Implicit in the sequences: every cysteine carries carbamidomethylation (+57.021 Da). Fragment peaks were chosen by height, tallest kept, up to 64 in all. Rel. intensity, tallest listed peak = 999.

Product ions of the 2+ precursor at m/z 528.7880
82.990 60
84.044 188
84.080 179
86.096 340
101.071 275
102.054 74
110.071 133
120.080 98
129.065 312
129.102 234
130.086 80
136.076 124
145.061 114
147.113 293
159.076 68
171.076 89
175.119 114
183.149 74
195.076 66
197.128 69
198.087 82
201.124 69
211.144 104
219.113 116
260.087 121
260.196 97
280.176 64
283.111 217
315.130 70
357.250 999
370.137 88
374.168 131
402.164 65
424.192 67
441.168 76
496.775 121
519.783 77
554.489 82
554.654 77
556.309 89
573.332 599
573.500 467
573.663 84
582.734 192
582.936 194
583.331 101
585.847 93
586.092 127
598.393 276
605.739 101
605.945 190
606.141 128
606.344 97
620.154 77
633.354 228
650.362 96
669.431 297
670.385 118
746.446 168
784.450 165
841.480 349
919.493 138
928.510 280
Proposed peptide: GASGDAAGIPLK
Probability correct: 99%
Modified residues: none | Monoisotopic mass: 1055.5611 Da | Mass error: +0.3 ppm | Cleavages seen: 8 of 11 | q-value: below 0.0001 | Protein: Notchless, putative (TGME49_215740, S8G472) | Order not fixed by the main ion series: G1-A2, A7-I9
Peak assignments:
m/z 147.113: y1
m/z 260.196: y2
m/z 357.250: y3
m/z 598.393: y6
m/z 669.431: y7
m/z 784.450: y8
m/z 841.480: y9
m/z 928.510: y10
m/z 129.065: b2
m/z 129.102: y1-H2O
m/z 130.086: y1-NH3
m/z 198.087: b3-H2O
m/z 370.137: b5-H2O
m/z 441.168: b6-H2O
m/z 101.071: a2
m/z 519.783: prec-H2O^2+
m/z 260.087: internal SGD
m/z 315.130: internal GDAA
m/z 84.080: immonium K-NH3
m/z 86.096: immonium L/I

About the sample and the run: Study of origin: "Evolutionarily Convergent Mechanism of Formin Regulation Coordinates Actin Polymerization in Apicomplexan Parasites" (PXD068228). The specimen is from Toxoplasma gondii ME49. Conditions of this sample: strain: ME49; extract: in-gel tryptic digest. The enzyme used for digestion was trypsin. Data acquired on Orbitrap Eclipse.